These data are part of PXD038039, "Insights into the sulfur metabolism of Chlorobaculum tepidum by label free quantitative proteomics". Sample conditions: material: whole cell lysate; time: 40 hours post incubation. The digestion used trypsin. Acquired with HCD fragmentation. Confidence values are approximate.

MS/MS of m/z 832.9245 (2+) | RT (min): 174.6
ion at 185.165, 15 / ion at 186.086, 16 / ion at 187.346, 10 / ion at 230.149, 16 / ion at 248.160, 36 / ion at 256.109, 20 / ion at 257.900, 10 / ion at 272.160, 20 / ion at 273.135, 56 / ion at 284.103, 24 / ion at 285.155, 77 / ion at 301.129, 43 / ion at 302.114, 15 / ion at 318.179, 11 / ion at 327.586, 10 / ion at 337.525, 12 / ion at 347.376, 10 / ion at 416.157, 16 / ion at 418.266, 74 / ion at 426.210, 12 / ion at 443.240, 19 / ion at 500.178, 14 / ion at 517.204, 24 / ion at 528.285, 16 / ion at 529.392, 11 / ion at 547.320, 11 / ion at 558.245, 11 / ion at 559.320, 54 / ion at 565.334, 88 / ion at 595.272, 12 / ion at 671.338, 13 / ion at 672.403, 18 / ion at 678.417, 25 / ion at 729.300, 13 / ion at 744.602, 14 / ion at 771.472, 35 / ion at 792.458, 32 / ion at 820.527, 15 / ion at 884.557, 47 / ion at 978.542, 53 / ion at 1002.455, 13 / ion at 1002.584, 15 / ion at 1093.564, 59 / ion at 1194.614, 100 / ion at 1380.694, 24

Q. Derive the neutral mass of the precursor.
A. The neutral mass is 1663.834 Da, from (m/z − 1.00728) × 2.

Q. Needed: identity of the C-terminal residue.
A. Lysine [K].

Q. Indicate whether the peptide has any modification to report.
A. The answer is no.

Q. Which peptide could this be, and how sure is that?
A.
1) VANWTDWNIFGLTK | 99%

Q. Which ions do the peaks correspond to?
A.
int AN: 186.086
y2-H2O: 230.149
y2: 248.160
int GLT: 272.160
int NW-CO: 273.135
b3: 285.155
int NW: 301.129
int DW: 302.114
int IFG: 318.179
int DWN: 416.157
y4: 418.266
int NWTD: 517.204
y5-H2O: 547.320
y5: 565.334
y6: 678.417
y7: 792.458
y8: 978.542
y9: 1093.564
y10: 1194.614
y11: 1380.694

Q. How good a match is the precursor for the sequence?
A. -0.8 ppm, based on a calculated m/z of 832.9252.

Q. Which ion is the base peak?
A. m/z 1194.614 = y10; the last 10 residues (TDWNIFGLTK), charge 1+.